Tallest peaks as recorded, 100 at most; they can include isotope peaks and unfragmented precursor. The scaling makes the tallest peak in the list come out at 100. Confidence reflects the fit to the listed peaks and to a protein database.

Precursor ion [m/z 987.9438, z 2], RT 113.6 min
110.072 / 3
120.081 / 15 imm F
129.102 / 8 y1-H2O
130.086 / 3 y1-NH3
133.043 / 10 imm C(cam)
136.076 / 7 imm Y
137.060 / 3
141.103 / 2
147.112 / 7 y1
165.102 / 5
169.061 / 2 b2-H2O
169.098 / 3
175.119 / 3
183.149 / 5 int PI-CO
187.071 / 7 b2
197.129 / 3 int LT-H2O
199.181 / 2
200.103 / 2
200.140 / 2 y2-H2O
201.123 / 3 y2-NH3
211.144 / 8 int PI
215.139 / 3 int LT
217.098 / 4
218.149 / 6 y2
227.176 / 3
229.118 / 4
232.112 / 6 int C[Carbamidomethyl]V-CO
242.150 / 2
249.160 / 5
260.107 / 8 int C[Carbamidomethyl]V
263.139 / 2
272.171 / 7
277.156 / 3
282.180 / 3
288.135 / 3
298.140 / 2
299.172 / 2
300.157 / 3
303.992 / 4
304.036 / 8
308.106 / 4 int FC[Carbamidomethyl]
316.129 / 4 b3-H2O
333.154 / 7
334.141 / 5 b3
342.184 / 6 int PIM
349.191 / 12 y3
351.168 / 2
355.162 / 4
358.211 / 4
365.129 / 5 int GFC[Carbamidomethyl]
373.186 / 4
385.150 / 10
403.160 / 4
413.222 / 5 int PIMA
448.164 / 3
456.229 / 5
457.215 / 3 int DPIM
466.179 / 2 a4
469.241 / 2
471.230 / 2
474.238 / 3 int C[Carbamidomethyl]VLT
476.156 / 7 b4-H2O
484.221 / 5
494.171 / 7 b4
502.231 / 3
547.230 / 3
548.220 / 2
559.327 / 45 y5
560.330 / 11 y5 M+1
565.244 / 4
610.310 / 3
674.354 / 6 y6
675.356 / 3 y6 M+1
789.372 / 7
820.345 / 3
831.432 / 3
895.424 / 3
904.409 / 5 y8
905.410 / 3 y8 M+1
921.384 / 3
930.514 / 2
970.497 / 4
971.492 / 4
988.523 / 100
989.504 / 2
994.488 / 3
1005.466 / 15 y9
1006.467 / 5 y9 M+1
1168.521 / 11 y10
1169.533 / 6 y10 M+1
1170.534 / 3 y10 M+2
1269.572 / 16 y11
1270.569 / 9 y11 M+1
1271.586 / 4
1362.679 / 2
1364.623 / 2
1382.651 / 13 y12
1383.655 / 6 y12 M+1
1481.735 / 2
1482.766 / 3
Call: EGFC[Carbamidomethyl]VLTYTN[Deamidated]DDPIMAK
Reliability: near certain
Alternative assignments: nothing close
PTMs: carbamidomethylation on C4 and deamidation on N10 | Formula: C86H131N19O30S2 | Precursor error: -1.0 ppm | Matched intensity: 52% | Species: Helicobacter cinaedi | Neutral mass: 1973.873 Da

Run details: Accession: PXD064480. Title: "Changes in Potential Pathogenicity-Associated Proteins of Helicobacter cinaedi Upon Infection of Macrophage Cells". The sample originates from Helicobacter cinaedi CCUG 18818 = ATCC BAA-847. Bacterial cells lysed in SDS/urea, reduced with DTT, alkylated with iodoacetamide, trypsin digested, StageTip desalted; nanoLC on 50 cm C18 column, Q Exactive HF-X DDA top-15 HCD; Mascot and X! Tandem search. The sample was digested using trypsin.